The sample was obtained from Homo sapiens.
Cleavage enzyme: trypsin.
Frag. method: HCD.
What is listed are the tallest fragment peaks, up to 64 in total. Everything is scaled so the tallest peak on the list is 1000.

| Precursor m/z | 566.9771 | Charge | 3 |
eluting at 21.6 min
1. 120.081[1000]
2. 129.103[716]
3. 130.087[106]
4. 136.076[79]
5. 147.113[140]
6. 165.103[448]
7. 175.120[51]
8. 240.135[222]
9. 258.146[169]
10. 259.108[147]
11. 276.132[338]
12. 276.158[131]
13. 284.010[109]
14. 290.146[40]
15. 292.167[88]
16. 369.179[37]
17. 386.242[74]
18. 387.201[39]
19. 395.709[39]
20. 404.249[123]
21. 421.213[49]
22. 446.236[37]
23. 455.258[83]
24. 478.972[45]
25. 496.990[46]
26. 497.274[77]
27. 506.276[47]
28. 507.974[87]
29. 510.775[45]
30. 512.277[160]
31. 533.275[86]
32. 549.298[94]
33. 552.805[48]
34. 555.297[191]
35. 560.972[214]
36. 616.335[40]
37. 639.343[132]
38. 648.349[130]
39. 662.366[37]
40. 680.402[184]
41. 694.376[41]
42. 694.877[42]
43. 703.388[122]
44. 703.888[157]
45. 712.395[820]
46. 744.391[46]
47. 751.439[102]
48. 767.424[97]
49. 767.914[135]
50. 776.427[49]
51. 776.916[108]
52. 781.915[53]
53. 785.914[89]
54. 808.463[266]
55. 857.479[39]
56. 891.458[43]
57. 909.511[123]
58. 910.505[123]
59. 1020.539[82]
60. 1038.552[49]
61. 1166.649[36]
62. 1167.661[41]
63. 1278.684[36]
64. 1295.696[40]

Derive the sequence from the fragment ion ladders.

From precursor m/z 566.9771 and charge 3+, the neutral mass comes to 1697.909 Da.

Start at 19.018 (water plus a proton) and follow the y series from the C-terminus:
y1 147.113: +128.095 = K
y2 276.158: +129.045 = E
y3 404.249: +128.091 = K
y5 680.402: +276.153 = a gap that could be L/I + Y
y6 751.439: +71.037 = A
y7 808.463: +57.024 = G
y8 909.511: +101.048 = T
y9 1038.552: +129.041 = E
y10 1166.649: +128.097 = K
y11 1295.696: +129.047 = E
MH+ minus the last y ion: 403.22 = a gap, not read here

Beginning at a proton (1.007), read the b ions from the N-terminus:
b2 276.132: +275.125 = a gap that could be F + Q, or K + M(+15.99)
b4 533.275: +257.143 = a gap that could be E + K, or R + T
b? 891.458: +358.183 = a gap, not read here

From b 276.132, y 1295.696 and the neutral mass: 128.10 = K

That gives [275.125]KEKETGA[276.153]KEK; these steps do not settle the rest.

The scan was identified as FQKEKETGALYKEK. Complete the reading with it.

275.125 Da is FQ, whose residues add up to 275.127.
276.153 Da is LY, whose residues add up to 276.147.
Its calculated mass is 1697.899 Da, and the precursor gives 1697.909.

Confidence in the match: very strong, 99%
Peak identities: {"147.113": "y1", "276.158": "y2", "404.249": "y3", "680.402": "y5", "751.439": "y6", "808.463": "y7", "909.511": "y8", "455.258": "y8²⁺", "1038.552": "y9", "1166.649": "y10", "1295.696": "y11", "648.349": "y11²⁺", "776.427": "y13²⁺", "276.132": "b2", "533.275": "b4", "395.709": "b6²⁺", "891.458": "b7", "446.236": "b7²⁺", "712.395": "b12²⁺", "776.916": "b13²⁺", "129.103": "y1-H2O", "130.087": "y1-NH3", "258.146": "y2-H2O", "386.242": "y3-H2O", "549.298": "y4-H2O", "1020.539": "y9-H2O", "510.775": "y9-H2O²⁺", "639.343": "y11-H2O²⁺", "703.888": "y12-NH3²⁺", "767.424": "y13-H2O²⁺", "767.914": "y13-NH3²⁺", "259.108": "b2-NH3", "387.201": "b3-NH3", "703.388": "b12-H2O²⁺", "560.972": "p-H2O³⁺", "292.167": "internal YK", "421.213": "internal YKE", "120.081": "imm(F)", "136.076": "imm(Y)", "1167.661": "y10 iso1"}